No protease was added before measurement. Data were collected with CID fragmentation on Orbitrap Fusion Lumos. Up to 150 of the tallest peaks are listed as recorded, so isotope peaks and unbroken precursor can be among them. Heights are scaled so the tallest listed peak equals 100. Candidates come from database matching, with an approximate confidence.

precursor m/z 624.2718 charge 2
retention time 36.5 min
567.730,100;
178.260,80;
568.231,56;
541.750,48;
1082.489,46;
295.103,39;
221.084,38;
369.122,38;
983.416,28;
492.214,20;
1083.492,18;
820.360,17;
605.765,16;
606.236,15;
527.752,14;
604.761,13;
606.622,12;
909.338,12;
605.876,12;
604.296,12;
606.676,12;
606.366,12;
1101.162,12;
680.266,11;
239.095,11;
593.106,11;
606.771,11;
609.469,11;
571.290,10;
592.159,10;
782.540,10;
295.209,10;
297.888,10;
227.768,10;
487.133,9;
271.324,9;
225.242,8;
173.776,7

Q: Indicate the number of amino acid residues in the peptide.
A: It has 10 residues.

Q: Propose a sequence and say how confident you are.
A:
- LPQNDDHYVM(ox) | 0.99

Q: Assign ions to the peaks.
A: 492.21 [b8^2+]; 541.75 [b9^2+]; 567.73 [y9^2+]; 568.23 [y9^2+ 13C]; 680.27 [y5]; 820.36 [b7]; 909.34 [y7]; 983.42 [b8]; 1082.49 [b9]; 1083.49 [b9 13C]

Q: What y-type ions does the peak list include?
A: y5, y7 and y9.